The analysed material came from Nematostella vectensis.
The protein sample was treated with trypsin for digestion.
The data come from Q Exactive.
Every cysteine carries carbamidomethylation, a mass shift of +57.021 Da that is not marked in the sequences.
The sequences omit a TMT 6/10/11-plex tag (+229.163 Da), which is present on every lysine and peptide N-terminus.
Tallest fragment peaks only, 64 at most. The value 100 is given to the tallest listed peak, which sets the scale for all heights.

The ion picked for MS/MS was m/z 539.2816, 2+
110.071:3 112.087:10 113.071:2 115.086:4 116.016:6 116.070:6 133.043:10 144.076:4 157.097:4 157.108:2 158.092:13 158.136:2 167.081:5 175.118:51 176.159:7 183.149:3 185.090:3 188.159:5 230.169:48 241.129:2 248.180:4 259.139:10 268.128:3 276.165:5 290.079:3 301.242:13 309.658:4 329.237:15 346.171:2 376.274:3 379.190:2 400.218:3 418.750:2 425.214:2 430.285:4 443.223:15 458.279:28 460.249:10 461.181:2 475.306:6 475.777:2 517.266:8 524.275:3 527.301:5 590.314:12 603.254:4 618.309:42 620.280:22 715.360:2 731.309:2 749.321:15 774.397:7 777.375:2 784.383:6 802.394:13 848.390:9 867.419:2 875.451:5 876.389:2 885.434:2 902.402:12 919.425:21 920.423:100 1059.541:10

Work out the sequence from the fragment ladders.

The 2+ precursor at m/z 539.2816 corresponds to a neutral mass of 1076.549 Da.

The y ions, taken from the C-terminus, build up from water plus a proton (19.018):
y1 175.118: +156.100 = R
y2 276.165: +101.047 = T
y4 460.249: +184.084 = perhaps P + S (order unknown)
y5 620.280: +160.031 = C(+57.02)
y6 749.321: +129.041 = E
Delta (MH+ - last y): 328.23 = V with the terminal +229.16

b ions, from the N-terminus, starting at a proton (1.007):
b1 329.237: +328.230 = V with the terminal +229.16
b2 458.279: +129.042 = E
b3 618.309: +160.030 = C(+57.02)
b4 715.360: +97.051 = P
b5 802.394: +87.034 = S
Subtract the last b ion from the whole peptide (MH+, less water): 257.15 = perhaps R + T (order unknown)

The peptide VECPSTR is the match, with a theoretical mass of 1076.549 Da.

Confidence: high
Fragment assignments:
  175.118 y1
  230.169 intact tag
  618.309 b3
  458.279 b2
  620.280 y5
  749.321 y6
  443.223 y4-NH3
  329.237 b1
  802.394 b5
  158.092 y1-NH3
  301.242 a1
  590.314 a3
  259.139 y2-NH3
  460.249 y4
  112.087 imm. R-NH3
  133.043 imm. C(cam)
  774.397 a5
  784.383 b5-H2O
  276.165 y2
  167.081 internal PS-H2O
  603.254 y5-NH3
  430.285 a2
  157.097 internal PS-CO
  290.079 internal EC
  185.090 internal PS
  885.434 b6-H2O
  157.108 y1-H2O
  731.309 y6-H2O
  346.171 y3-NH3
  715.360 b4